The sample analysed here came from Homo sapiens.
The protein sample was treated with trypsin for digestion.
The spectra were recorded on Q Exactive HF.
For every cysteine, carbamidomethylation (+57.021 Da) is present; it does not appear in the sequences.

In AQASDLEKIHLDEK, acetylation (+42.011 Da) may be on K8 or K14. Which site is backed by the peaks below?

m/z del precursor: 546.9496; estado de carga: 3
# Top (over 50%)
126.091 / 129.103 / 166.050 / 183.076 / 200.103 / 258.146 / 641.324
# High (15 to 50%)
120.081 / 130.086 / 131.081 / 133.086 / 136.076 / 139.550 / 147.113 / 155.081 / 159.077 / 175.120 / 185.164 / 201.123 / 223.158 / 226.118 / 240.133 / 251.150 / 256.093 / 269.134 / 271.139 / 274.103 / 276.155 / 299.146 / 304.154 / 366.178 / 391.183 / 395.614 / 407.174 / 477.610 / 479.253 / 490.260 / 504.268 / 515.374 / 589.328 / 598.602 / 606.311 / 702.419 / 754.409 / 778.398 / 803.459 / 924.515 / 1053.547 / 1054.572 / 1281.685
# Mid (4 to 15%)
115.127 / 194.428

The site is K8, and the peptide is written AQASDLEK[Acetyl]IHLDEK. Placement on K8 fits y2 at 276.155, y4 at 504.268 and y5 at 641.324; placement on K14 does not.

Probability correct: 99%
Peaks accounted for: 126.091 [immonium K(ac)-NH3] | 129.103 [y1-H2O] | 130.086 [y1-NH3] | 131.081 [internal AS-CO] | 147.113 [y1] | 159.077 [internal AS] | 183.076 [b2-NH3] | 200.103 [b2] | 251.150 [internal IH] | 256.093 [internal ASD-H2O] | 258.146 [y2-H2O] | 271.139 [b3] | 274.103 [internal ASD] | 276.155 [y2] | 366.178 [internal HLD] | 391.183 [y3] | 504.268 [y4] | 641.324 [y5] | 754.409 [y6] | 924.515 [y7] | 1053.547 [y8]